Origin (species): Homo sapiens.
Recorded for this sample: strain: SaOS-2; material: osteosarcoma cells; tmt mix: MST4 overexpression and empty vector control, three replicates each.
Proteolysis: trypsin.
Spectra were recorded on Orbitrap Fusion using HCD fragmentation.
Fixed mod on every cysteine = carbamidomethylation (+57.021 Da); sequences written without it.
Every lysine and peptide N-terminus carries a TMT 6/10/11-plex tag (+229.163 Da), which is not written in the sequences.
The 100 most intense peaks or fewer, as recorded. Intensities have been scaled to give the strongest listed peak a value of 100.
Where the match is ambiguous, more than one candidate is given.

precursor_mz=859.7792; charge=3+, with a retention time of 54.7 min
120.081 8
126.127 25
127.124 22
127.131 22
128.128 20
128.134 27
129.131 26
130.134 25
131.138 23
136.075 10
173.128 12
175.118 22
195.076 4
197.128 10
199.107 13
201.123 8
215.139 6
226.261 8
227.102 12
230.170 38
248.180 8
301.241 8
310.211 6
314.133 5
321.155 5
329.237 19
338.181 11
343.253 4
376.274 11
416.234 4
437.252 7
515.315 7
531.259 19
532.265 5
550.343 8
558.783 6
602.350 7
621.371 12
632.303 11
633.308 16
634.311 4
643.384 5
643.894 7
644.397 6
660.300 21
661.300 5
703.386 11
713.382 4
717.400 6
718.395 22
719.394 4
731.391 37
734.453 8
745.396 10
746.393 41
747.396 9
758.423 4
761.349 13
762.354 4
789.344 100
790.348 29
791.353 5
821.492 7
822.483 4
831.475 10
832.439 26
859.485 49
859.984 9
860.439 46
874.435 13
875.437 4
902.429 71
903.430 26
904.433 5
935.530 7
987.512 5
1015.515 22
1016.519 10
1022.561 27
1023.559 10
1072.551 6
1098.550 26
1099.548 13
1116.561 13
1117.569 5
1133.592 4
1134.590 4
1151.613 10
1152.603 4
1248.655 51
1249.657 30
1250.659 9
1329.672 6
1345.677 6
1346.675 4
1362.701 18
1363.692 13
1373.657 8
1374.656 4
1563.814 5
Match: GEDEELLTVNPESNSLALVYR
Certainty: 99%
Chemical formula: C109[13C]4H182N27[15N]O40; Precursor mass error: -0.6 ppm; Share of listed intensity explained: 70%; Taxon: Homo sapiens; Measured neutral mass: 2576.316 Da
Fragment annotation:
| m/z | ion |
|---|---|
| 126.127 | tag reporter |
| 127.124 | tag reporter |
| 127.131 | tag reporter |
| 128.128 | tag reporter |
| 128.134 | tag reporter |
| 129.131 | tag reporter |
| 130.134 | tag reporter |
| 131.138 | tag reporter |
| 136.075 | Y immonium |
| 173.128 | TV-CO internal |
| 175.118 | y1+ |
| 197.128 | LT-H2O internal |
| 199.107 | PE-CO internal |
| 201.123 | TV internal |
| 215.139 | LT internal |
| 227.102 | PE internal |
| 230.170 | intact tag |
| 314.133 | PES internal |
| 321.155 | y2-NH3+ |
| 338.181 | y2+ |
| 416.234 | b2+ |
| 437.252 | y3+ |
| 531.259 | b3+ |
| 532.265 | b3+ 13C |
| 550.343 | y4+ |
| 621.371 | y5+ |
| 660.300 | b4+ |
| 661.300 | b4+ 13C |
| 731.391 | y13++ |
| 734.453 | y6+ |
| 761.349 | a5+ |
| 762.354 | a5+ 13C |
| 789.344 | b5+ |
| 790.348 | b5+ 13C |
| 791.353 | b5+ 13C2 |
| 821.492 | y7+ |
| 874.435 | a6+ |
| 875.437 | a6+ 13C |
| 902.429 | b6+ |
| 903.430 | b6+ 13C |
| 904.433 | b6+ 13C2 |
| 935.530 | y8+ |
| 987.512 | a7+ |
| 1015.515 | b7+ |
| 1016.519 | b7+ 13C |
| 1022.561 | y9+ |
| 1023.559 | y9+ 13C |
| 1072.551 | y19-H2O++ |
| 1098.550 | b8-H2O+ |
| 1099.548 | b8-H2O+ 13C |
| 1116.561 | b8+ |
| 1117.569 | b8+ 13C |
| 1133.592 | y10-H2O+ |
| 1134.590 | y10-H2O+ 13C |
| 1151.613 | y10+ |
| 1248.655 | y11+ |
| 1249.657 | y11+ 13C |
| 1250.659 | y11+ 13C2 |
| 1329.672 | b10+ |
| 1345.677 | y12-NH3+ |
| 1346.675 | y12-NH3+ 13C |
| 1362.701 | y12+ |